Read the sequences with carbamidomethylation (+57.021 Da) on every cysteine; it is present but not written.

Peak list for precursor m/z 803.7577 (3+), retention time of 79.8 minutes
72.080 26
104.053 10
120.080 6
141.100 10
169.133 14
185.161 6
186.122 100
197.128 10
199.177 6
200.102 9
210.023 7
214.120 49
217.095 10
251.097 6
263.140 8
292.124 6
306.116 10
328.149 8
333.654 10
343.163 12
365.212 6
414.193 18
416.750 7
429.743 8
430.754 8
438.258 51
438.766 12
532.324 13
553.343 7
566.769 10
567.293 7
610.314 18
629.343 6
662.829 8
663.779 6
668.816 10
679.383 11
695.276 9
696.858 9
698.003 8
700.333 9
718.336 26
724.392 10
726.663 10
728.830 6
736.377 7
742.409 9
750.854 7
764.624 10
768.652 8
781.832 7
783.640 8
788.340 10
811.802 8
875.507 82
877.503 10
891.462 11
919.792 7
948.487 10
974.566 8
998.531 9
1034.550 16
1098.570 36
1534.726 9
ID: NVEATILGEHGDAQVPVFSK[Carbamyl]VR, probability 0.40
Measured neutral mass: 2408.251 Da
Peak annotations:
imm(V) 72.080
imm(F) 120.080
int(VP-CO) 169.133
a2+ 186.122
int(VP) 197.128
int(AQ) 200.102
b2+ 214.120
b3+ 343.163
b4+ 414.193
y7-NH3++ 429.743
y7++ 438.258
y4+ 532.324
b6-H2O+ 610.314
y5+ 679.383
b14++ 718.336
b7-NH3+ 724.392
y7+ 875.507
y16++ 891.462
y8+ 974.566
y18++ 998.531
y20++ 1098.570
b15+ 1534.726

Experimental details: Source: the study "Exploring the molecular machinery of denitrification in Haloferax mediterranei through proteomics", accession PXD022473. This sample is of Haloferax mediterranei ATCC 33500 origin. Digestion was done with trypsin. Fragment ions were generated by CID.